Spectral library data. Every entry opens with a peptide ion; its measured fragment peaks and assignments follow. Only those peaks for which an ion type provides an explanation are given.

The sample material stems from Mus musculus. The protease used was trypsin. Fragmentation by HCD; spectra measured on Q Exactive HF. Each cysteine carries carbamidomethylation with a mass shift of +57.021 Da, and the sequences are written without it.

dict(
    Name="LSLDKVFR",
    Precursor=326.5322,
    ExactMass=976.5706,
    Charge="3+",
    ms2=[(112.087, 4, "immonium R-NH3"), (120.081, 20, "immonium F"), (158.093, 7, "y1-NH3+"), (173.129, 100, "a2+"), (175.119, 35, "y1+"), (183.113, 6, "b2-H2O+"), (201.124, 15, "b2+"), (229.118, 3, "LD internal"), (244.130, 8, "DK internal"), (305.161, 8, "y2-NH3+"), (322.188, 24, "y2+"), (343.198, 5, "DKV internal"), (404.230, 4, "y3-NH3+"), (421.256, 37, "y3+"), (532.325, 4, "y4-NH3+"), (549.352, 36, "y4+"), (646.368, 4, "y5-H2O+"), (647.352, 5, "y5-NH3+"), (664.379, 52, "y5+"), (777.461, 2, "y6+")]
)
Certainty: 99%